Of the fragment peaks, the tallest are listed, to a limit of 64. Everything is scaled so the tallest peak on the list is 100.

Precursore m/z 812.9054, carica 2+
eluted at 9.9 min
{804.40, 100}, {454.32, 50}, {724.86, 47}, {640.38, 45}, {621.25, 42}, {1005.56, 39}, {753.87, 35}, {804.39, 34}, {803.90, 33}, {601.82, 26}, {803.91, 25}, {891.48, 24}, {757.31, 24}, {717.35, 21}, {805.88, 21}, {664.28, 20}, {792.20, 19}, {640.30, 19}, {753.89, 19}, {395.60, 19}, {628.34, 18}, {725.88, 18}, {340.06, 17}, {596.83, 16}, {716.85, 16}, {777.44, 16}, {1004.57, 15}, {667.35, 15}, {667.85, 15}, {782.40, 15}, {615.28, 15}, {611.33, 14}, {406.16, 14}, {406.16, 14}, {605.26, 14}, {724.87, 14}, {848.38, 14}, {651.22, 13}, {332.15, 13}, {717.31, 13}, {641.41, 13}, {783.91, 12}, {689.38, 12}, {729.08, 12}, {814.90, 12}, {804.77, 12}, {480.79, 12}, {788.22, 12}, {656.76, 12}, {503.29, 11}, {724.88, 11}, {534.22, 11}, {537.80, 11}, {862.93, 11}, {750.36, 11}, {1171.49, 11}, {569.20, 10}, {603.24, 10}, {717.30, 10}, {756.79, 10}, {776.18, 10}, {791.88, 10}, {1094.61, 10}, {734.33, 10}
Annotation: 406.16 is y4 | 534.22 is y5 | 621.25 is y6 | 734.33 is y7 | 848.38 is y8 | 1171.49 is y11 | 454.32 is b4 | 640.38 is b6 | 777.44 is b7 | 891.48 is b8 | 1004.57 is b9 | 667.35 is b12(2+) | 724.86 is b13(2+) | 603.24 is y6-H2O | 717.31 is y7-NH3 | 601.82 is b11-NH3(2+) | 803.90 is p-H2O(2+) | 804.39 is p-NH3(2+) | 667.85 is b12(2+) isotope
Proposed peptide: RVVVGEHNLSQNDGT
Assignment confidence: high
Competing matches: n/a
PTMs: none
Elemental formula: C66H109N23O25
Calculated monoisotopic mass: 1623.7965 Da
Explained intensity: 36%
Backbone bonds with an ion: 9 of 14
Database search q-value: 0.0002
Organism: Mus musculus

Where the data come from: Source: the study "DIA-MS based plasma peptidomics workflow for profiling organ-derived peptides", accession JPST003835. The sample comes from Mus musculus. These peptides were analyzed without prior protease digestion. Instrument for these spectra: timsTOF HT.